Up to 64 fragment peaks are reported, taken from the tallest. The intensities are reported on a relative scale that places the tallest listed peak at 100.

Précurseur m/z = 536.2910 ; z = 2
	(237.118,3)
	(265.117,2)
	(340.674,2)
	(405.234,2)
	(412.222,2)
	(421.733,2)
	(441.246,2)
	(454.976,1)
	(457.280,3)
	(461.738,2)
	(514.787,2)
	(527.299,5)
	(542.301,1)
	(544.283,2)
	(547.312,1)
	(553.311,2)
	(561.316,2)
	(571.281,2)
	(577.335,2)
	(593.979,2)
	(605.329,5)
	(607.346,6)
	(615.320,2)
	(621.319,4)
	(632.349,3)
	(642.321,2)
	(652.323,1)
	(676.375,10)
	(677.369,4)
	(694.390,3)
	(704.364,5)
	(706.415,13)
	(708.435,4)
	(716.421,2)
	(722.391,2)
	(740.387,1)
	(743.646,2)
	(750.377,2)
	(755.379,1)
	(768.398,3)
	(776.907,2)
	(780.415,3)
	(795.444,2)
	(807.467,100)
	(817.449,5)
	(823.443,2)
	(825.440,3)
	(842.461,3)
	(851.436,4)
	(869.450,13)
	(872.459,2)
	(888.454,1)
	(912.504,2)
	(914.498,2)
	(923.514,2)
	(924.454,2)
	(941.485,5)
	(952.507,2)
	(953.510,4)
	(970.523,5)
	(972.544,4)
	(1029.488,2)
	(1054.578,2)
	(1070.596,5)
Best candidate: TYTVRTFAL
Probability correct: 99%
Modifications: none; Chemical formula: C50H78N12O14; Theoretical neutral mass: 1070.5760 Da; Explained intensity: 59%; Protein: Receptor-type tyrosine-protein phosphatase F (PTPRF, P10586); Position in protein: 1487-1495; Neutral mass: 1070.567 Da; Order not shown by the fragments: A8-L9
Ions assigned: 237.118 = a2 | 265.117 = b2 | 461.738 = b8-H2O++ | 527.299 = parent-H2O++ | 607.346 = y5 | 621.319 = b5 | 694.390 = a6 | 704.364 = b6-H2O | 706.415 = y6 | 722.391 = b6 | 807.467 = y7 | 851.436 = b7-H2O | 869.450 = b7 | 952.507 = y8-H2O | 953.510 = y8-NH3 | 970.523 = y8

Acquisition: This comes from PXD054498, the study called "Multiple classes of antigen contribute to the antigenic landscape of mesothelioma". The sample was sourced from Homo sapiens. Recorded for this sample: material: pleural effusion cells; clinical group: epithelioid malignant pleural mesothelioma; extract: HLA class I peptides (W6/32 immunoprecipitation). Enzyme: none (no digestion step). The mass spectrometer used for acquisition was Bruker Daltonics timsTOF series.